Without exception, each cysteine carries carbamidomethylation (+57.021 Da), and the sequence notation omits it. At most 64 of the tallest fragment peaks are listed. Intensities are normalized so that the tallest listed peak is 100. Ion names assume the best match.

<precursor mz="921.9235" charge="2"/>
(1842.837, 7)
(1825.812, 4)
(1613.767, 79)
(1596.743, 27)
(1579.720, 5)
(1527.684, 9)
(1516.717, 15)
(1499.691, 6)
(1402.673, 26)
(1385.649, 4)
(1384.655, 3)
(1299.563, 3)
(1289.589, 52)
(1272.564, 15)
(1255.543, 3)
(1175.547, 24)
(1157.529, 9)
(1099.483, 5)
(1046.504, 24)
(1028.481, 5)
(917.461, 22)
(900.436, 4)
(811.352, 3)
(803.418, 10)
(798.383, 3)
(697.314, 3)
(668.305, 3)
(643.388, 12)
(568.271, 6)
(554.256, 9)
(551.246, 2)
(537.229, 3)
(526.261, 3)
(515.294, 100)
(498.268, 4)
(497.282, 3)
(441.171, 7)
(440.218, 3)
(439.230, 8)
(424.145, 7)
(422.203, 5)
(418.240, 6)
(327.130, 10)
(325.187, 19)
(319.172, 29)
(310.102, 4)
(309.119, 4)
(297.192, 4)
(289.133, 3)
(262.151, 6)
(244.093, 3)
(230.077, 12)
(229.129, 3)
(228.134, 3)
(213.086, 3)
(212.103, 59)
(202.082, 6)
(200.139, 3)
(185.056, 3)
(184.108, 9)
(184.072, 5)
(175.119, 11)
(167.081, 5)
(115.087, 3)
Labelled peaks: 175.119 = y1 +R, 262.151 = y2 +S, 319.172 = y3 +G, 418.240 = y4 +V, 515.294 = y5 +P, 643.388 = y6 +K, 803.418 = y7 +C, 917.461 = y8 +N, 1046.504 = y9 +E, 1175.547 = y10 +E, 1289.589 = y11 +N, 1402.673 = y12 +L, 1516.717 = y13 +N, 1613.767 = y14 +P, 230.077 = b2 +ND, 327.130 = b3 +P, 441.171 = b4 +N, 554.256 = b5 +L, 668.305 = b6 +N, 497.282 = y5-H2O, 498.268 = y5-NH3, 900.436 = y8-NH3, 1157.529 = y10-H2O, 1272.564 = y11-NH3, 1384.655 = y12-H2O, 1385.649 = y12-NH3, 1499.691 = y13-NH3, 1596.743 = y14-NH3, 798.383 = y14-H2O++, 309.119 = b3-H2O, 310.102 = b3-NH3, 424.145 = b4-NH3, 537.229 = b5-NH3, 202.082 = a2, 526.261 = a5, 1842.837 = parent, 184.108 = internal PN-CO, 200.139 = internal NL-CO, 212.103 = internal PN, 213.086 = internal DP, 228.134 = internal NL, 244.093 = internal NE, 289.133 = internal CK, 325.187 = internal PNL, 439.230 = internal PNLN, 568.271 = internal PNLNE, 697.314 = internal PNLNEE
Plausible peptides:
1. NDPNLNEENCKPVGSR: 99%
Mods: only the fixed ones
Calculated monoisotopic mass: 1841.8326 Da
Error: -0.1 ppm
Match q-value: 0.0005
Source protein: E1 ubiquitin-activating enzyme (LOC118269427, A0A2H1X2R9)
Residues: 425-440
Precursor neutral mass: 1841.832 Da
Order not shown by the fragments: N1-D2

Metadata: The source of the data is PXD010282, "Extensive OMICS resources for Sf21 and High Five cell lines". Species listed for the study: Spodoptera frugiperda and Trichoplusia ni. Recorded for this sample: strain: Sf21; material: cells; extract: tryptic peptides, high pH reversed-phase prefractionated; method: MaxQuant Andromeda peak list, HCD FTMS. Protein digestion was performed with trypsin. The software merged each recognised isotope cluster into one peak at charge 1.